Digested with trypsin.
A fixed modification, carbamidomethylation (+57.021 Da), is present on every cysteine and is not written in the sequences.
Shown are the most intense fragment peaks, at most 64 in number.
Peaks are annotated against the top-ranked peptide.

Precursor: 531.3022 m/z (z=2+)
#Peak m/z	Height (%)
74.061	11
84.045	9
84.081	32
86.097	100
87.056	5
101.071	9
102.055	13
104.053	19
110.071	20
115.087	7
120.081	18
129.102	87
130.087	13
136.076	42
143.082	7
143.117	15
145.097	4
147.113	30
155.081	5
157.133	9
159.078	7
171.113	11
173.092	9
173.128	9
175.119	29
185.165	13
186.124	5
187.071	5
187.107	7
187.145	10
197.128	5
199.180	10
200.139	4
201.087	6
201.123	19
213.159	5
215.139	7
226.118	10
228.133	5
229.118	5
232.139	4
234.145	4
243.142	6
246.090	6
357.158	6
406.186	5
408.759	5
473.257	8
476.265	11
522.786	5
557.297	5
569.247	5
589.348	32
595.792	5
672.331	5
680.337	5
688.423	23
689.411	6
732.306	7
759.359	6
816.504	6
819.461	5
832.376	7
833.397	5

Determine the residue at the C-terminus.
Arginine (R)

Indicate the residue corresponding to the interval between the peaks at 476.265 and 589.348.
Observed difference: 113.083. Matching residue: leucine or isoleucine (L/I). Residue mass: 113.084.

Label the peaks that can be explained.
175.119 (y1 +R) | 232.139 (y2 +G) | 476.265 (y4 +LM) | 589.348 (y5 +I) | 688.423 (y6 +V) | 816.504 (y7 +K) | 408.759 (y7++) | 246.090 (b2 +MN) | 473.257 (b4 +KV) | 357.158 (b3-NH3) | 522.786 (precursor-NH3++) | 84.081 (K-NH3 immonium) | 86.097 (L/I immonium) | 87.056 (N immonium) | 104.053 (M immonium)

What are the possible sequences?
MNKVILMGR
P(correct): 99%